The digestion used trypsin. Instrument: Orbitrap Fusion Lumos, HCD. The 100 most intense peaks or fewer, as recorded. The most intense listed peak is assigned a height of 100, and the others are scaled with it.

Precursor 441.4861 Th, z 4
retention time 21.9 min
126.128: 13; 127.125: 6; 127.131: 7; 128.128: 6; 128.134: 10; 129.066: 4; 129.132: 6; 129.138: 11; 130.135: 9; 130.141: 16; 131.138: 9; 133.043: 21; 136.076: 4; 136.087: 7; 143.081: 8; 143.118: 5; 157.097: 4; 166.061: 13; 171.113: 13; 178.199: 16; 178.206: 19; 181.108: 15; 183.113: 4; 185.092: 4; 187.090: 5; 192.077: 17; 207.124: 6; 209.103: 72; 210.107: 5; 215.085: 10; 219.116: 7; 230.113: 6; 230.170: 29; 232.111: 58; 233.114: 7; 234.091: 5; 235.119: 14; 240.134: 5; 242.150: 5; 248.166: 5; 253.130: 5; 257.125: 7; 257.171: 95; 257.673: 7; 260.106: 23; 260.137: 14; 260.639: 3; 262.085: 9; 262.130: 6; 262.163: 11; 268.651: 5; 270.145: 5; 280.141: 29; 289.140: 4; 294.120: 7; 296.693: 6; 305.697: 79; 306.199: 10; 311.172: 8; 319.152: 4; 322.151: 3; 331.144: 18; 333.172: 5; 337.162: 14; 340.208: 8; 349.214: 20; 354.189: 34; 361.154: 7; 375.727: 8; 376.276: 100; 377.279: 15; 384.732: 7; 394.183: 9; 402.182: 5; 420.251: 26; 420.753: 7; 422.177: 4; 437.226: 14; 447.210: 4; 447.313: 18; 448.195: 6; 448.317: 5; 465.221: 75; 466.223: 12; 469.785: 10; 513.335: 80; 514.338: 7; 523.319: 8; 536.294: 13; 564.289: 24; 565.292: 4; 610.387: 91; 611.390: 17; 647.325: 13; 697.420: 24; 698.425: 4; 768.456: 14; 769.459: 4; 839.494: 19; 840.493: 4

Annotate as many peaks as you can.
reporter = 126.128, reporter = 127.125, reporter = 127.131, reporter = 128.128, reporter = 128.134, int. AG = 129.066, reporter = 129.132, reporter = 129.138, reporter = 130.135, reporter = 130.141, reporter = 131.138, imm(C(cam)) = 133.043, int. AA = 143.081, int. VA-CO = 143.118, int. SP-CO = 157.097, int. VA = 171.113, a2 = 181.108, int. SP = 185.092, int. PH-CO = 207.124, b2 = 209.103, b2 13C = 210.107, int. AAS = 230.113, intact tag = 230.170, int. C[Carbamidomethyl]V-CO = 232.111, int. C[Carbamidomethyl]V-CO 13C = 233.114, int. TC[Carbamidomethyl]-CO = 234.091, int. PH = 235.119, int. VAA = 242.150, int. AGQ = 257.125, y2++ = 257.171, y2++ 13C = 257.673, int. C[Carbamidomethyl]V = 260.106, int. TC[Carbamidomethyl] = 262.085, b3-H2O = 262.130, b3 = 280.141, y3++ = 305.697, y3++ 13C = 306.199, b4-H2O = 319.152, int. SPH = 322.151, int. C[Carbamidomethyl]VA = 331.144, b7++ = 333.172, b4 = 337.162, y4-H2O++ = 340.208, y4++ = 349.214, int. VTC[Carbamidomethyl] = 361.154, y5-H2O++ = 375.727, y1 = 376.276, y1 13C = 377.279, y5++ = 384.732, int. HAGQ = 394.183, int. C[Carbamidomethyl]VAA = 402.182, y6++ = 420.251, y6++ 13C = 420.753, precursor-NH3++++ = 437.226, b5-H2O = 447.210, b5-NH3 = 448.195, b5 = 465.221, b5 13C = 466.223, y7++ = 469.785, y2 = 513.335, y2 13C = 514.338, a6 = 536.294, b6 = 564.289, b6 13C = 565.292, y3 = 610.387, y3 13C = 611.390, b7-H2O = 647.325, y4 = 697.420, y4 13C = 698.425, y5 = 768.456, y5 13C = 769.459, y6 = 839.494, y6 13C = 840.493

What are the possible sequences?
* AHAGQVTC[Carbamidomethyl]VAASPHK[TMT6plex] 99%